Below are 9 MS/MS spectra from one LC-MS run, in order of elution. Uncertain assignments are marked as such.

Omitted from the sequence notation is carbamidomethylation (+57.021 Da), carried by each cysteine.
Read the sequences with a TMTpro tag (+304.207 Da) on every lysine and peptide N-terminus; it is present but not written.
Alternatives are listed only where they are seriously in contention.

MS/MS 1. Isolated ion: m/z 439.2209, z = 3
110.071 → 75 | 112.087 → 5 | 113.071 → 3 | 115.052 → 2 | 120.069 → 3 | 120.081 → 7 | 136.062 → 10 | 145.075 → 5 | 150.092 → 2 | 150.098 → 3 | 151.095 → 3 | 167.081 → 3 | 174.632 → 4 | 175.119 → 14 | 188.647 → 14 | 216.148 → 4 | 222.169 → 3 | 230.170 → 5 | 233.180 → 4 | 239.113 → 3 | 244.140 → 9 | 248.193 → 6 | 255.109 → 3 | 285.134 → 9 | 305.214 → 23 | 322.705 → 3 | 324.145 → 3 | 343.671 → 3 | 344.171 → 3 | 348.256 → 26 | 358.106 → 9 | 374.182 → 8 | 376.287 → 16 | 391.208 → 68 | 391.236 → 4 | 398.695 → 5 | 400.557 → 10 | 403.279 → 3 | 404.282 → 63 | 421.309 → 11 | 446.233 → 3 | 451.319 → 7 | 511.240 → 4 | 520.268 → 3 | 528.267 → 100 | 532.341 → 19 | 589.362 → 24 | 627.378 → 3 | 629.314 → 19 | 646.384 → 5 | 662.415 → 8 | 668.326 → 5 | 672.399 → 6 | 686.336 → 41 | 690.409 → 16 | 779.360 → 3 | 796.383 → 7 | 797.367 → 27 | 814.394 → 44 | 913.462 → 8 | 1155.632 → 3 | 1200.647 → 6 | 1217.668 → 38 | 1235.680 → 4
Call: VQGTHFS[Phospho]R (prob. 98%)
Mods: phosphorylation on S7
Elemental formula: C48[13C]7H88N15[15N]2O18P
Bonds covered: 5 of 7
Precursor neutral mass: 1314.641 Da
Peak identities: imm H (110.071), imm R-17 (112.087), imm F (120.081), y1 (175.119), internal TH (239.113), y2-98 (244.140), internal HF (285.134), whole tag (305.214), y6-98^2 (343.671), a1 (376.287), y3-98 (391.208), b1 (404.282), y4-98 (528.267), b2 (532.341), b3 (589.362), y5-98 (629.314), a4 (662.415), b4-18 (672.399), y6-98 (686.336), b4 (690.409), y7-98 (814.394)

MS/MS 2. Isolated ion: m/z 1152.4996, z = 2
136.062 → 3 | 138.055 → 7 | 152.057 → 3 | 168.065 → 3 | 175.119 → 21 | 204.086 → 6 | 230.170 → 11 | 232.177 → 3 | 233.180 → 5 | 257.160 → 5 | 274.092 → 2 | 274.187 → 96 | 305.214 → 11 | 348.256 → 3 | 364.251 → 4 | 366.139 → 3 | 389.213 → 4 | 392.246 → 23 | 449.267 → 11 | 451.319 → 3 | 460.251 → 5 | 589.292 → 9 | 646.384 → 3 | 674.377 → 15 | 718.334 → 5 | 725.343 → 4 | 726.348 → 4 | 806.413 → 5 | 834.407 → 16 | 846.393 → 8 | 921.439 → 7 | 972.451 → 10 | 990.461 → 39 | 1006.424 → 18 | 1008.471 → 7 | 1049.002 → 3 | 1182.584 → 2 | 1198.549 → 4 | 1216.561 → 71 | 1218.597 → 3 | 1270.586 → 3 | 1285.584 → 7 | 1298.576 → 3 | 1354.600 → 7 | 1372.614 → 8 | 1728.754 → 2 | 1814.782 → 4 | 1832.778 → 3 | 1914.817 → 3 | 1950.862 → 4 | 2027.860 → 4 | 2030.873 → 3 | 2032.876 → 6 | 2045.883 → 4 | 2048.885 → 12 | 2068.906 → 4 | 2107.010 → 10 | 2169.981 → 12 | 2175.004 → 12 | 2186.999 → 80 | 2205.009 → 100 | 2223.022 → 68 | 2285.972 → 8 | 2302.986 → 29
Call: SGPQCSS[Phospho]PICQEEADVR (prob. 99%)
Mods: phosphorylation on S7
Elemental formula: C83[13C]7H148N25[15N]2O37PS2
Bonds covered: 14 of 16
Organism: Rattus norvegicus
Precursor neutral mass: 2302.985 Da
Peak identities: y1 (175.119), y2-17 (257.160), y2 (274.187), whole tag (305.214), a1 (364.251), y3 (389.213), b1 (392.246), b2 (449.267), y4 (460.251), y5 (589.292), a4 (646.384), b4 (674.377), y6 (718.334), a5 (806.413), b5 (834.407), y7 (846.393), b6 (921.439), b7-98 (990.461), y8 (1006.424), y10-18 (1198.549), y10 (1216.561), a9 (1270.586), y11-98 (1285.584), b9 (1298.576), y12-98 (1372.614), y16-98 (1814.782)

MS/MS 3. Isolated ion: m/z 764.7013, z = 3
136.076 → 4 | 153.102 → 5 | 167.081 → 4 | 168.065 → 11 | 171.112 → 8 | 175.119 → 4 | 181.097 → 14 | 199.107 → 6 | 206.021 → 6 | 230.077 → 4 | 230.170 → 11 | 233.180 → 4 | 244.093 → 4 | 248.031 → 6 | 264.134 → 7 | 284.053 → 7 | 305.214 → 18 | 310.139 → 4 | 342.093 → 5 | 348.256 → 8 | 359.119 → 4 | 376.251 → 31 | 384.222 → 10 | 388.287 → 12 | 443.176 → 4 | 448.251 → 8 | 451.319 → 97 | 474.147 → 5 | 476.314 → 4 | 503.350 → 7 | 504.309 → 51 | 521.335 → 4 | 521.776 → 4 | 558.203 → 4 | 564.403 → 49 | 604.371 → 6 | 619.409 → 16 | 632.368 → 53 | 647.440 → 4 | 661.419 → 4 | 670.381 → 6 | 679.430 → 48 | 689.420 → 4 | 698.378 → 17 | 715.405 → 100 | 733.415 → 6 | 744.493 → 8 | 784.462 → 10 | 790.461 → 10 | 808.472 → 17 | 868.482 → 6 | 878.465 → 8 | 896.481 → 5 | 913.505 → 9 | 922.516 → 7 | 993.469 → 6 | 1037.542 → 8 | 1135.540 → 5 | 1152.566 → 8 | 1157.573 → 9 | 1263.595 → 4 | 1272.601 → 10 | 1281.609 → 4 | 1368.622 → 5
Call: AQQT[Phospho]PTEDDNEDLK (prob. 75%); alternatively AQQTPT[Phospho]EDDNEDLK (prob. 25%)
Same sequence; the site is what is uncertain.
Organism: Rattus norvegicus
Precursor neutral mass: 2291.082 Da
Peak identities for the leading candidate: internal PT-28 (171.112), internal PT-18 (181.097), internal PT (199.107), internal DN (230.077), internal NE (244.093), whole tag (305.214), a1 (348.256), internal DNE (359.119), b1 (376.251), internal PTED (443.176), y1 (451.319), internal EDDN (474.147), a2 (476.314), b2 (504.309), internal PTEDD (558.203), y2 (564.403), a3 (604.371), b3 (632.368), y3-18 (661.419), y3 (679.430), b4-98 (715.405), y4-18 (790.461), y4 (808.472), b6-98 (913.505), y5 (922.516), b6-18 (993.469), y6 (1037.542), y7-17 (1135.540), y7 (1152.566), b8-98 (1157.573), y8-18 (1263.595), b9-98 (1272.601), y8 (1281.609)

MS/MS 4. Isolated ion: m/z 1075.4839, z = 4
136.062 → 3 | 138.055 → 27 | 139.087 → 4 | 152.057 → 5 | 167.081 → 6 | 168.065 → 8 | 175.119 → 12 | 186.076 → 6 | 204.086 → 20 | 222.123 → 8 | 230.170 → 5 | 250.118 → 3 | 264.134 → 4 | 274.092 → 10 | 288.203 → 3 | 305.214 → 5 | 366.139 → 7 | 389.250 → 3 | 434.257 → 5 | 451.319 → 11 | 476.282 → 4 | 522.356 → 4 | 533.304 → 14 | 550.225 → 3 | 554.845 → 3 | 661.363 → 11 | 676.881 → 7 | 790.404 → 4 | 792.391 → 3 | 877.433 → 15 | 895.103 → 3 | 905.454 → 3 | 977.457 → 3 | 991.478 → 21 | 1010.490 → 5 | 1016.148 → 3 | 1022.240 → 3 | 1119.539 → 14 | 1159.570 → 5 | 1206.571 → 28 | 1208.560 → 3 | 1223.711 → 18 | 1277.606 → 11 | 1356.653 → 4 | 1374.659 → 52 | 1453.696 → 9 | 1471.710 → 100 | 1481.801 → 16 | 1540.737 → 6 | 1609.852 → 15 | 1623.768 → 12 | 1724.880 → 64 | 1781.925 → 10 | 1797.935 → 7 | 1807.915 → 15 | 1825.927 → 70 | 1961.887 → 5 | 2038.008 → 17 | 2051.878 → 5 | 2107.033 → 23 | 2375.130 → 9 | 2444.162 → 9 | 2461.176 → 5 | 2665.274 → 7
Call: EIKEDEEQDTPDS[Phospho]PNGSTS[Phospho]PPASQNSEQGSTLR (prob. 90%)
Mods: phosphorylation on S13 and phosphorylation on S19
Elemental formula: C157[13C]14H276N44[15N]4O76P2
Bonds covered: 24 of 32
Precursor neutral mass: 4297.906 Da
Peak identities: y1 (175.119), y2 (288.203), whole tag (305.214), y3 (389.250), b1 (434.257), y4 (476.282), y5 (533.304), b4^2 (554.845), y6 (661.363), b6^2 (676.881), y7 (790.404), y8 (877.433), y9 (991.478), y10 (1119.539), b15-98^2 (1159.570), y11 (1206.571), b15^2 (1208.560), b5 (1223.711), y12 (1277.606), y13-18 (1356.653), y13 (1374.659), y14-18 (1453.696), y14 (1471.710), b7 (1481.801), y15-98 (1540.737), b8 (1609.852), b9 (1724.880), a10 (1797.935), b10-18 (1807.915), b10 (1825.927), b12 (2038.008), b13-98 (2107.033), b16-98 (2375.130)

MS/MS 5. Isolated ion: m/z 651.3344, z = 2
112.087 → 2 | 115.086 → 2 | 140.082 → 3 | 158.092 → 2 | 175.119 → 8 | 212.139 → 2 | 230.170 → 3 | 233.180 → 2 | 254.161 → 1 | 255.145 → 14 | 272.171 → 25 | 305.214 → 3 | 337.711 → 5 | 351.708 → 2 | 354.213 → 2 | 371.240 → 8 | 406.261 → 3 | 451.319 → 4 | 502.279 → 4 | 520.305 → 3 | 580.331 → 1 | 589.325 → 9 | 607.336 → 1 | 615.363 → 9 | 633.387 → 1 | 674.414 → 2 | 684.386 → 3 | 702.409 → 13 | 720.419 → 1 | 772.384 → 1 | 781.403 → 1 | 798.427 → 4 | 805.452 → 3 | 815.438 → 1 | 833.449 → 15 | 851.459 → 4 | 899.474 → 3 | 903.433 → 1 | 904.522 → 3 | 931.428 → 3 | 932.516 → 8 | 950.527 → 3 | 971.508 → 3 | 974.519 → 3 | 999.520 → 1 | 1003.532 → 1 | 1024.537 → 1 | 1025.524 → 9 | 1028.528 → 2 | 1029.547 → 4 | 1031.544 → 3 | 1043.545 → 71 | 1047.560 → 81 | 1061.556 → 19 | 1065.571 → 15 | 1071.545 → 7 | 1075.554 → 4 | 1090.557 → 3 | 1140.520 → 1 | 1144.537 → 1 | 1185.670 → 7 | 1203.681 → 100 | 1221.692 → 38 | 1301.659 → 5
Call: TNS[Phospho]LMVPR (prob. 99%)
Mods: phosphorylation on S3
Elemental formula: C46[13C]7H94N13[15N]2O18PS
Bonds covered: 7 of 7
Organism: Rattus norvegicus
Precursor neutral mass: 1300.654 Da
Peak identities: imm R-17 (112.087), y1-17 (158.092), y1 (175.119), y2-18 (254.161), y2-17 (255.145), y2 (272.171), whole tag (305.214), y3-17 (354.213), y3 (371.240), b1 (406.261), y4 (502.279), b2 (520.305), b3-98 (589.325), y5 (615.363), y6-98 (684.386), b4-98 (702.409), y7-98 (798.427), b5-98 (833.449), a5 (903.433), b5 (931.428), b6-98 (932.516), prec (1301.659)

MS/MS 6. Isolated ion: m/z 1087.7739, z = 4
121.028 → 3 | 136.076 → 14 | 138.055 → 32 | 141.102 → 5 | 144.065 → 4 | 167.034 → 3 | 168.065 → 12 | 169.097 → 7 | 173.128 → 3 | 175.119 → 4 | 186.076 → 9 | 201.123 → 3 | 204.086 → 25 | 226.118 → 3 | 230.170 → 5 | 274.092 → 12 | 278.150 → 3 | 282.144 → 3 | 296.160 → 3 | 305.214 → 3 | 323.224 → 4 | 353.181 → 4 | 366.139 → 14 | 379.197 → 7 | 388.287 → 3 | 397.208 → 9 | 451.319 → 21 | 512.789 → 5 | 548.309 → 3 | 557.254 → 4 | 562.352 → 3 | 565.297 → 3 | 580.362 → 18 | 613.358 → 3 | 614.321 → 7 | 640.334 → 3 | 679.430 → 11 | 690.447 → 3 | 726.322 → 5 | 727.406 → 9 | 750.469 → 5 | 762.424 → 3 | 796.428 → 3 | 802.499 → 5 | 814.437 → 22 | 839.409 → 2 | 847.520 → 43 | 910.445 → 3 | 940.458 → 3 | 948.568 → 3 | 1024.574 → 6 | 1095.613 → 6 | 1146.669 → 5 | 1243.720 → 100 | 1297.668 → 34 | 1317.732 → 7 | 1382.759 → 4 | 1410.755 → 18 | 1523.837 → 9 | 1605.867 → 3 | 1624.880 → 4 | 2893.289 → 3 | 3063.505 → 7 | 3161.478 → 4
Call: GHDLSPLASDILTNTSGS[Phospho]M[Oxidation]DEGDDYLPPTTPAVEK (prob. 35%); alternatively GHDLSPLASDILTNTS[Phospho]GSM[Oxidation]DEGDDYLPPTTPAVEK (prob. 35%); alternatively GHDLSPLASDILTNT[Phospho]SGSM[Oxidation]DEGDDYLPPTTPAVEK (prob. 20%); alternatively GHDLSPLASDILTNTSGSM[Oxidation]DEGDDY[Phospho]LPPTTPAVEK (prob. 5%)
Same sequence; the site is what is uncertain.
Organism: Rattus norvegicus
Precursor neutral mass: 4347.066 Da
Peak identities for the leading candidate: imm Y (136.076), internal PA-28 (141.102), internal PA (169.097), internal LS-28 (173.128), internal LS (201.123), internal PPT-18 (278.150), internal PPT (296.160), whole tag (305.214), internal PPTT (397.208), y1 (451.319), b7^2 (512.789), b8^2 (548.309), y2-18 (562.352), internal PPTTPA (565.297), y2 (580.362), y9-18^2 (613.358), b3 (614.321), b10-18^2 (640.334), y3 (679.430), b4 (727.406), y4 (750.469), b12^2 (762.424), b5-18 (796.428), b5 (814.437), y5 (847.520), y6 (948.568), b7 (1024.574), b8 (1095.613), y8 (1146.669), y9 (1243.720), b10 (1297.668), a11 (1382.759), b11 (1410.755), b12 (1523.837), b13 (1624.880)

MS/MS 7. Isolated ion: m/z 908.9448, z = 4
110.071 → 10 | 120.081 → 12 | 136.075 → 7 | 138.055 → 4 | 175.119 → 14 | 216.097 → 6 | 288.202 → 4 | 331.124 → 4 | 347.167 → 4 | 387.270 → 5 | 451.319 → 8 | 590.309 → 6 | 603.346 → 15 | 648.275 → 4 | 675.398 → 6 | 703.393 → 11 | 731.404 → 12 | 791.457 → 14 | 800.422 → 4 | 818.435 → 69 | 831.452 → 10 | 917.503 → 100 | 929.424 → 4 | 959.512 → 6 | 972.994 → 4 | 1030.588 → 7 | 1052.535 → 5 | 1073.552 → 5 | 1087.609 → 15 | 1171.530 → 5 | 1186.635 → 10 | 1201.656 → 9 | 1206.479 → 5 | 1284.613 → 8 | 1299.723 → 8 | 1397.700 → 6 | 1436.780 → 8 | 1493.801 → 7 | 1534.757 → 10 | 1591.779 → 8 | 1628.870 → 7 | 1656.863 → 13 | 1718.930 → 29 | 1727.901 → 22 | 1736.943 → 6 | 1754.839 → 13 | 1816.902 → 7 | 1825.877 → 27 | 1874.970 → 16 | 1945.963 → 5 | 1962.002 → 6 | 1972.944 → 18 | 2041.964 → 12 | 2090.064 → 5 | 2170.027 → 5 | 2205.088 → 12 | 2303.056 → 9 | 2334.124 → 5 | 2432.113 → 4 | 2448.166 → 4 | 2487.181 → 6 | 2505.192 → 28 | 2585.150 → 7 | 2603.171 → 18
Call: S[Phospho]ESLQQNLLHGYAFSQDENGIVSQSEVIR (prob. 60%); alternatively SES[Phospho]LQQNLLHGYAFSQDENGIVSQSEVIR (prob. 35%)
Same sequence; the site is what is uncertain.
Organism: Rattus norvegicus
Precursor neutral mass: 3631.750 Da
Peak identities for the leading candidate: imm H (110.071), imm F (120.081), imm Y (136.075), y1 (175.119), internal SQ (216.097), y2 (288.202), internal SQD (331.124), y3 (387.270), b3-98 (590.309), y5 (603.346), b4-98 (703.393), y6 (731.404), y7-18 (800.422), y7 (818.435), b5-98 (831.452), y8 (917.503), b5 (929.424), b6-98 (959.512), y9 (1030.588), b7-98 (1073.552), y10 (1087.609), b7 (1171.530), b8-98 (1186.635), y11 (1201.656), b8 (1284.613), b9-98 (1299.723), b9 (1397.700), b10-98 (1436.780), b11-98 (1493.801), b10 (1534.757), b11 (1591.779), b12-98 (1656.863), b13-98 (1727.901), b12 (1754.839), b13 (1825.877), b14-98 (1874.970), b15-98 (1962.002), b14 (1972.944), y18 (2041.964), b16-98 (2090.064), b16-18 (2170.027), b17-98 (2205.088), b17 (2303.056), b18-98 (2334.124), b18 (2432.113), b19-98 (2448.166), b20-98 (2505.192), b20-18 (2585.150), b20 (2603.171)

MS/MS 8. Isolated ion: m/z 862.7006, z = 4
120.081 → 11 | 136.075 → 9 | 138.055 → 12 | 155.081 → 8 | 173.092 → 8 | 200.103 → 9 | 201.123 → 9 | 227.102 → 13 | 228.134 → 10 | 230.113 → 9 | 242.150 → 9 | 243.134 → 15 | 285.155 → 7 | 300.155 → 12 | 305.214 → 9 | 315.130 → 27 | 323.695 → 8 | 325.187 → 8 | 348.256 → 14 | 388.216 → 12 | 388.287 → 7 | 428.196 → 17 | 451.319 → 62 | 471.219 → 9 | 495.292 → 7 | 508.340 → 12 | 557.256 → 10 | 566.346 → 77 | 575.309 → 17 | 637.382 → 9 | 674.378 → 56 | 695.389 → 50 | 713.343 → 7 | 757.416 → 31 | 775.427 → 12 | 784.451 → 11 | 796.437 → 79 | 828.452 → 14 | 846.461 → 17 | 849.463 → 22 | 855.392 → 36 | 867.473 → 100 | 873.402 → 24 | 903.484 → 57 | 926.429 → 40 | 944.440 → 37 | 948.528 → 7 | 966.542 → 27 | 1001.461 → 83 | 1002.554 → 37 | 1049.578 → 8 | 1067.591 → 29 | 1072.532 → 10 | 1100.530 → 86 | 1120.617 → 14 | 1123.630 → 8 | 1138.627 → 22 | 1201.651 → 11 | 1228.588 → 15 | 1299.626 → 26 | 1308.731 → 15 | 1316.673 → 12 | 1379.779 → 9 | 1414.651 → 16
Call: SNS[Phospho]VTAGVQADLELEGLAGLATVATEDK (prob. 80%); alternatively S[Phospho]NSVTAGVQADLELEGLAGLATVATEDK (prob. 20%)
Same sequence; the site is what is uncertain.
Organism: Rattus norvegicus
Precursor neutral mass: 3446.773 Da
Peak identities for the leading candidate: internal TA-18 (155.081), internal TA (173.092), internal QA (200.103), internal VT (201.123), internal VQ (228.134), internal TAG (230.113), internal GLA (242.150), internal LE (243.134), internal GVQ (285.155), internal ADL (300.155), whole tag (305.214), internal QAD (315.130), y1 (451.319), y2 (566.346), b3-98 (575.309), b4-98 (674.378), y3 (695.389), y4 (796.437), b6-98 (846.461), y5-18 (849.463), b5-18 (855.392), y5 (867.473), b5 (873.402), b7-98 (903.484), b6-18 (926.429), b6 (944.440), y6-18 (948.528), y6 (966.542), b7 (1001.461), b8-98 (1002.554), y7-18 (1049.578), y7 (1067.591), a8 (1072.532), b8 (1100.530), y8-18 (1120.617), y8 (1138.627), b10-98 (1201.651), b9 (1228.588), b10 (1299.626), y10 (1308.731), b11-98 (1316.673), y11 (1379.779), b11 (1414.651)

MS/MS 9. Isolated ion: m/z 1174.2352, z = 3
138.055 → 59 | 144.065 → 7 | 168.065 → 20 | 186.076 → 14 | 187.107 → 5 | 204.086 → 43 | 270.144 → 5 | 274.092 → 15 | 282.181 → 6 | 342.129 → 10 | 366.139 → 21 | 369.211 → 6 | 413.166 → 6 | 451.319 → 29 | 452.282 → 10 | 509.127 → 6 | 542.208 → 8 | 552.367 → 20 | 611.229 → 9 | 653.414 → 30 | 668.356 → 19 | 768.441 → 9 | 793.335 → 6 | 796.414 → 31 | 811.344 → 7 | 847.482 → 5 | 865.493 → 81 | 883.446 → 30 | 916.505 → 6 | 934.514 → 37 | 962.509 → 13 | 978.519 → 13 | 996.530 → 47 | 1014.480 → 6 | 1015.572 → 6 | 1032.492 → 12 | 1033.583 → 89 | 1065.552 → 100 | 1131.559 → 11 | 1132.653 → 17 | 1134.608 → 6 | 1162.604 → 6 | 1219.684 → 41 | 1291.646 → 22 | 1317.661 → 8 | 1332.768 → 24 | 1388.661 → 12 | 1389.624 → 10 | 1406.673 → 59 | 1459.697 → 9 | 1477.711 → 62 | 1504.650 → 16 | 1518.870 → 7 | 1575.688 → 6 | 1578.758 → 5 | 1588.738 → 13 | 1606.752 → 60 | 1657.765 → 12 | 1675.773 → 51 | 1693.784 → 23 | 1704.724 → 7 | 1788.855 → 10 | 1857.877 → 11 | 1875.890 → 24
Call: FTDQSLS[Phospho]PEDAESLSVLSVVS[Phospho]PDTTK (prob. 99%)
Mods: phosphorylation on S7 and phosphorylation on S21
Elemental formula: C134[13C]14H242N30[15N]4O59P2
Bonds covered: 17 of 25
Precursor neutral mass: 3519.684 Da
Peak identities: internal SV (187.107), internal PED (342.129), internal VVS[Phospho] (366.139), internal PEDA (413.166), y1 (451.319), b1 (452.282), internal S[Phospho]PED (509.127), internal PEDAE (542.208), y2 (552.367), y3 (653.414), b3 (668.356), y4 (768.441), b4 (796.414), y5-18 (847.482), y5 (865.493), b5 (883.446), y6-98 (934.514), b6-18 (978.519), b6 (996.530), y6-18 (1014.480), y6 (1032.492), y7-98 (1033.583), b7-98 (1065.552), y7 (1131.559), y8-98 (1132.653), b8-98 (1162.604), y9-98 (1219.684), b9-98 (1291.646), y9 (1317.661), y10-98 (1332.768), b9 (1389.624), b10-98 (1406.673), b11-98 (1477.711), b10 (1504.650), y12-98 (1518.870), b11 (1575.688), b12-98 (1606.752), b13-98 (1693.784), b12 (1704.724)

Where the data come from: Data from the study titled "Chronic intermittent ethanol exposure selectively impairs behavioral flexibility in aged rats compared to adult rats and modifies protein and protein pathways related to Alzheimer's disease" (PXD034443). Species: Rattus norvegicus. Sample details: material: hippocampus; time: aged (70 weeks old at start); extract: phosphopeptide enrichment; tmt mix: ethanol gavage and water gavage rats; fraction: 11. The protease here was trypsin. Source instrument: Q Exactive HF.